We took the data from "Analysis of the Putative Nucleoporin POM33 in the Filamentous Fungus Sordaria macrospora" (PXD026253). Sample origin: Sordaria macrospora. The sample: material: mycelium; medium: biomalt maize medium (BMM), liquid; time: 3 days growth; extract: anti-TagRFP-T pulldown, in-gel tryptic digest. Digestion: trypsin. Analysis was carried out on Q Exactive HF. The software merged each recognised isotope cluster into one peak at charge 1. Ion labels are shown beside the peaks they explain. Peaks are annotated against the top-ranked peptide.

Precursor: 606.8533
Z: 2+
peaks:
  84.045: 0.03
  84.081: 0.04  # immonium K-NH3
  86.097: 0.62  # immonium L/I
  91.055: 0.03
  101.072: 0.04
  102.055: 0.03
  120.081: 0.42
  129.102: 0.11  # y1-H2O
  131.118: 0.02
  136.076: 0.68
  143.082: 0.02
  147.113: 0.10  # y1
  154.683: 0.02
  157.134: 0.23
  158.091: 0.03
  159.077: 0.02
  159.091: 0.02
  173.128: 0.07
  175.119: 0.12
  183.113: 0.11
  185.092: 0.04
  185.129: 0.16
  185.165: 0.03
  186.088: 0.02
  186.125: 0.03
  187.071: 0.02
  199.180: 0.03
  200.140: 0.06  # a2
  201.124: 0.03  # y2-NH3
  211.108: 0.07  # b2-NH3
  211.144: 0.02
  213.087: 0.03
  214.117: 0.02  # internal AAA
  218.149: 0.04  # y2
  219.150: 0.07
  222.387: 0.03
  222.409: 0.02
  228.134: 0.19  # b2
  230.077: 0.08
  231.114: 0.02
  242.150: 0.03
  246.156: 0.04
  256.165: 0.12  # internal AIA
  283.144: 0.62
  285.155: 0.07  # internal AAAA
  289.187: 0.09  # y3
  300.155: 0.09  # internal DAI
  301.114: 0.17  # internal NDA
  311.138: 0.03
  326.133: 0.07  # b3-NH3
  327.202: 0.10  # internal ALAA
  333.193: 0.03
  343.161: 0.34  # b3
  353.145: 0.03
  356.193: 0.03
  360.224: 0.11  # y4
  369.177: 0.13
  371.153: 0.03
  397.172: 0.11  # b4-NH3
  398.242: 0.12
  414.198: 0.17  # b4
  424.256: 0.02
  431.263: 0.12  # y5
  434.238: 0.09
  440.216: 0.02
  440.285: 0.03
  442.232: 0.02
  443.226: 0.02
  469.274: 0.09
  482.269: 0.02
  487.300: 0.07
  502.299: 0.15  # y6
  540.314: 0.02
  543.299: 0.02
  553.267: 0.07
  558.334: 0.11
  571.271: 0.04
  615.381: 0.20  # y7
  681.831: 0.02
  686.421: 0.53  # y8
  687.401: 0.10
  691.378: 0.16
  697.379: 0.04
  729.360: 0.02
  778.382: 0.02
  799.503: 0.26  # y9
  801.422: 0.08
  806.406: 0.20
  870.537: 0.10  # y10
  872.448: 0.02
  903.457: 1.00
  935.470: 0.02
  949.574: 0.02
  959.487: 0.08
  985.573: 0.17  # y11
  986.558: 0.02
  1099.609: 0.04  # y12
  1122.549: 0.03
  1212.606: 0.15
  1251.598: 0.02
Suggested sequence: LNDAIALAAAAAK
Match probability: 99%
Mass error: +3.8 ppm; Protein's organism: Sordaria macrospora